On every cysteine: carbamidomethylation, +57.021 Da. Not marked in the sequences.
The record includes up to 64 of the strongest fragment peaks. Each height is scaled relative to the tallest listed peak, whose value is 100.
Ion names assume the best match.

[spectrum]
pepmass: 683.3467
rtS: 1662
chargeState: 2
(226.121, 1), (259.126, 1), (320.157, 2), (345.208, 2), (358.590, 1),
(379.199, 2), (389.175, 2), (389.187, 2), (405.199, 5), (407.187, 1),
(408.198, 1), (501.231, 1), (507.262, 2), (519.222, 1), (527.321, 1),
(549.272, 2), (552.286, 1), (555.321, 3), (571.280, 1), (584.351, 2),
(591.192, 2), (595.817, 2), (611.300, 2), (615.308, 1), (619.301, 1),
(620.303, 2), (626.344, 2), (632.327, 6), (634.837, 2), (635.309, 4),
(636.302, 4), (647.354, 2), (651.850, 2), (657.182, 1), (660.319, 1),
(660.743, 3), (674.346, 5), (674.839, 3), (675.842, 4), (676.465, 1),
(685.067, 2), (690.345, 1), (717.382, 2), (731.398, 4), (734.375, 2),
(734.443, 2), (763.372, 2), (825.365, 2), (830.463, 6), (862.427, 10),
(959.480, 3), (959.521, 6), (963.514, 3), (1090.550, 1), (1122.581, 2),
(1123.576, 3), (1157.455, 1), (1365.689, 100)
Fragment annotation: y(3) +EKE (405.199), y(5) +QV (632.327), y(6) +V (731.398), y(7) +V (830.463), y(8) +E (959.521), y(9) +Y (1122.581), b(3) +DKY (407.187), b(5) +EV (635.309), b(6) +V (734.375), b(7) +Q (862.427), b(9) +VE (1090.550), y(2)-NH3 (259.126), y(5)-NH3 (615.308), b(2)-H2O (226.121), b(3)-H2O (389.187), a(3) (379.199), precursor-H2O^2+ (674.346), precursor-NH3^2+ (674.839), precursor (1365.689)
Peptide candidates:
1) DKYEVVQVEKE	0.99
Mods: none; Calculated mass: 1364.6824 Da; Mass error: -2.6 ppm; Share of listed intensity explained: 68%; Bonds covered: 8 of 10; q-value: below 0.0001; Measured neutral mass: 1364.679 Da

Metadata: The sample was obtained from Flavobacterium johnsoniae. Sample conditions: medium: CYE medium. Proteins were digested with trypsin. Measurements were performed with timsTOF Pro as the instrument.